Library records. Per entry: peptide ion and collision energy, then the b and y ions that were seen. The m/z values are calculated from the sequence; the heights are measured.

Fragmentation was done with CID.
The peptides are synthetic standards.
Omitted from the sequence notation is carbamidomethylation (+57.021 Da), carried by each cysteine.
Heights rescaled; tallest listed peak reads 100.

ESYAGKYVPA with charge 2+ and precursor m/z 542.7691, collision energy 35
[187.1077,62] [y2+]
[286.1761,1] [y3+]
[380.1452,1] [b3+]
[434.7318,4] [y8++]
[449.2395,5] [y4+]
[451.1823,4] [b4+]
[478.2478,2] [y9++]
[498.2453,29] [b9++]
[508.2038,4] [b5+]
[577.3344,2] [y5+]
[634.3559,14] [y6+]
[636.2988,5] [b6+]
[705.3930,6] [y7+]
[799.3621,2] [b7+]
[868.4564,5] [y8+]
[898.4305,100] [b8+]

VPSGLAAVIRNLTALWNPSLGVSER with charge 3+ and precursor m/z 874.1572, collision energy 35
[284.1605,3] [b3+]
[304.1616,1] [y2+]
[341.1819,1] [b4+]
[374.2034,2] [y7++]
[391.1936,10] [y3+]
[422.7298,6] [y8++]
[454.2660,2] [b5+]
[479.7513,2] [y9++]
[482.8005,2] [b10++]
[490.2620,3] [y4+]
[525.3031,4] [b6+]
[539.8220,4] [b11++]
[547.2834,15] [y5+]
[572.7909,5] [y10++]
[596.3402,8] [b7+]
[629.3329,4] [y11++]
[646.8879,5] [b13++]
[660.3675,8] [y6+]
[664.8515,3] [y12++]
[682.4064,21] [b14++]
[695.4086,5] [b8+]
[715.3754,5] [y13++]
[738.9485,23] [b15++]
[747.3995,9] [y7+]
[771.9174,2] [y14++]
[808.4927,6] [b9+]
[828.9388,4] [y15++]
[831.9882,46] [b16++]
[844.4523,100] [y8+]
[889.0096,25] [b17++]
[906.9894,4] [y16++]
[937.5359,4] [b18++]
[958.4952,59] [y9+]
[963.5314,10] [y17++]
[964.5938,6] [b10+]
[981.0520,5] [b19++]
[1013.0656,9] [y18++]
[1037.5940,10] [b20++]
[1048.5842,10] [y19++]
[1066.1047,6] [b21++]
[1078.6367,4] [b11+]
[1084.1028,6] [y20++]
[1115.6389,32] [b22++]
[1140.6448,4] [y21++]
[1144.5746,34] [y10+]
[1159.1550,3] [b23++]
[1169.1555,2] [y22++]
[1191.7208,5] [b12+]
[1212.6715,7] [y23++]
[1223.6763,4] [b24++]
[1257.6586,8] [y11+]
[1261.1979,2] [y24++]
[1292.7686,5] [b13+]
[1328.6957,4] [y12+]
[1363.8057,9] [b14+]
[1429.7434,2] [y13+]
[1476.8896,8] [b15+]
[1662.9690,2] [b16+]

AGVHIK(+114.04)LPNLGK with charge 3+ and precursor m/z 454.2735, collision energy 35
[147.1128,1] [y1+]
[204.1343,2] [y2+]
[228.1343,1] [b3+]
[264.6606,20] [y5++]
[317.2183,4] [y3+]
[321.2027,3] [y6++]
[360.7112,25] [b6++]
[365.1932,7] [b4+]
[417.2532,85] [b7++]
[431.2613,6] [y4+]
[442.2716,8] [y7++]
[465.7796,2] [b8++]
[478.2773,12] [b5+]
[498.8137,7] [y8++]
[522.8011,3] [b9++]
[528.3140,100] [y5+]
[567.3431,12] [y9++]
[579.3431,4] [b10++]
[607.8538,11] [b11++]
[616.8773,27] [y10++]
[641.3981,19] [y6+]
[645.3881,44] [y11++]
[720.4152,7] [b6+]
[833.4992,6] [b7+]

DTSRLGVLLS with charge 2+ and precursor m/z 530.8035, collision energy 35
[219.1339,7] [y2+]
[332.2180,6] [y3+]
[421.7402,13] [b8++]
[422.7662,5] [y8++]
[431.2864,2] [y4+]
[460.2150,8] [b4+]
[478.2822,100] [b9++]
[488.3079,2] [y5+]
[573.2991,3] [b5+]
[601.3920,2] [y6+]
[630.3206,2] [b6+]
[729.3890,17] [b7+]
[842.4730,23] [b8+]
[844.5251,3] [y8+]
[955.5571,3] [b9+]

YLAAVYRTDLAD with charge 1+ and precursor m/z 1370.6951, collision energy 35
[518.2973,1] [b5+]
[837.4617,8] [b7+]
[853.4050,2] [y7+]
[938.5094,3] [b8+]
[1023.5106,2] [y9+]
[1053.5364,100] [b9+]
[1094.5476,4] [y10+]
[1166.6205,18] [b10+]
[1237.6576,41] [b11+]

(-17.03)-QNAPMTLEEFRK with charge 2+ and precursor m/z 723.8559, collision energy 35
[226.0822,1] [b2+]
[297.1194,3] [b3+]
[303.2139,4] [y2+]
[394.1721,19] [b4+]
[450.2823,17] [y3+]
[461.7533,4] [y7++]
[525.2126,7] [b5+]
[527.2735,4] [y8++]
[575.7999,100] [y9++]
[579.3250,24] [y4+]
[611.3184,12] [y10++]
[626.2603,12] [b6+]
[650.8032,4] [b11++]
[668.3399,11] [y11++]
[708.3675,43] [y5+]
[739.3444,1] [b7+]
[821.4516,39] [y6+]
[868.3869,3] [b8+]
[922.4993,48] [y7+]
[1053.5398,8] [y8+]
[1150.5925,9] [y9+]
[1300.5990,8] [b11+]

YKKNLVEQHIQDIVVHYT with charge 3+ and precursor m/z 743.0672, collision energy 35
[283.1288,4] [y2+]
[292.1656,6] [b2+]
[420.1878,9] [y3+]
[519.2562,4] [y4+]
[534.3035,2] [b4+]
[544.2928,2] [y9++]
[570.8116,9] [b9++]
[612.8222,4] [y10++]
[618.3246,8] [y5+]
[627.3537,23] [b10++]
[647.3875,6] [b5+]
[691.3830,9] [b11++]
[731.4086,12] [y6+]
[746.4559,1] [b6+]
[748.8964,3] [b12++]
[790.9070,4] [y13++]
[805.4385,12] [b13++]
[846.4356,8] [y7+]
[847.4490,7] [y14++]
[854.9727,26] [b14++]
[875.4985,7] [b7+]
[904.4705,100] [y15++]
[968.5180,35] [y16++]
[973.0363,53] [b16++]
[974.4942,27] [y8+]
[1003.5571,4] [b8+]
[1054.5680,3] [b17++]
[1087.5782,4] [y9+]
[1140.6160,2] [b9+]
[1224.6372,1] [y10+]

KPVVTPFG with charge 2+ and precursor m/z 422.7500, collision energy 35
[223.1077,37] [y2+]
[226.1550,13] [b2+]
[311.6998,32] [b6++]
[320.1605,55] [y3+]
[325.2234,31] [b3+]
[385.2340,100] [b7++]
[520.2766,5] [y5+]
[525.3395,47] [b5+]
[619.3450,4] [y6+]
[622.3923,18] [b6+]
[769.4607,6] [b7+]

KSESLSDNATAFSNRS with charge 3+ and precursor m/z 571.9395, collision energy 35
[305.6508,13] [y5++]
[341.1694,7] [y6++]
[345.1768,1] [b3+]
[376.1939,16] [y3+]
[391.6932,14] [y7++]
[427.2118,2] [y8++]
[431.2010,2] [b8++]
[463.2259,49] [y4+]
[466.7196,22] [b9++]
[517.2435,39] [b10++]
[541.7467,1] [y10++]
[545.2930,7] [b5+]
[552.7620,40] [b11++]
[585.2627,2] [y11++]
[610.2944,100] [y5+]
[626.2962,24] [b12++]
[632.3250,2] [b6+]
[669.8123,13] [b13++]
[681.3315,36] [y6+]
[726.8337,5] [b14++]
[747.3519,4] [b7+]
[782.3792,14] [y7+]
[793.3581,2] [y15++]
[804.8843,33] [b15++]
[861.3948,4] [b8+]
[932.4319,13] [b9+]
[1033.4796,6] [b10+]
[1104.5167,7] [b11+]

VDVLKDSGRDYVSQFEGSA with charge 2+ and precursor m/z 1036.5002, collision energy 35
[314.1711,5] [b3+]
[363.1510,3] [y4+]
[427.2551,4] [b4+]
[485.7694,1] [b9++]
[510.2195,12] [y5+]
[543.2829,1] [b10++]
[555.3501,5] [b5+]
[638.2780,8] [y6+]
[670.3770,15] [b6+]
[674.3488,5] [b12++]
[701.8153,3] [y13++]
[717.8648,2] [b13++]
[725.3101,21] [y7+]
[757.4091,4] [b7+]
[759.3288,3] [y14++]
[781.8941,18] [b14++]
[814.4305,6] [b8+]
[823.3763,18] [y15++]
[824.3785,11] [y8+]
[855.4283,30] [b15++]
[879.9183,21] [y16++]
[919.9496,88] [b16++]
[929.4525,87] [y17++]
[948.4603,24] [b17++]
[970.5316,18] [b9+]
[986.9660,5] [y18++]
[987.4418,16] [y9+]
[991.9763,64] [b18++]
[1085.5586,42] [b10+]
[1102.4688,3] [y10+]
[1248.6219,19] [b11+]
[1258.5698,3] [y11+]
[1315.5913,10] [y12+]
[1347.6903,100] [b12+]
[1402.6233,37] [y13+]
[1434.7223,8] [b13+]
[1517.6503,27] [y14+]
[1562.7809,19] [b14+]
[1645.7452,5] [y15+]
[1709.8494,3] [b15+]

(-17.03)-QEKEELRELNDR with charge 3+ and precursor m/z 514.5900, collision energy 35
[175.1190,10] [y1+]
[241.0819,2] [b2+]
[369.1768,4] [b3+]
[370.6767,1] [b6++]
[401.7119,6] [y6++]
[404.1888,4] [y3+]
[448.7273,4] [b7++]
[458.2540,100] [y7++]
[498.2195,7] [b4+]
[517.2729,2] [y4+]
[522.7753,18] [y8++]
[569.7906,2] [b9++]
[587.2966,64] [y9++]
[627.2620,16] [b5+]
[646.3155,6] [y5+]
[651.3441,10] [y10++]
[684.3255,15] [b11++]
[740.3461,1] [b6+]

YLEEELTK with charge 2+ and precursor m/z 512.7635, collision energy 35
[248.1605,3] [y2+]
[277.1547,32] [b2+]
[361.2445,2] [y3+]
[406.1973,4] [b3+]
[431.2318,2] [y7++]
[490.2871,12] [y4+]
[535.2399,2] [b4+]
[619.3297,13] [y5+]
[748.3723,100] [y6+]
[777.3665,2] [b6+]
[861.4564,6] [y7+]
[878.4142,3] [b7+]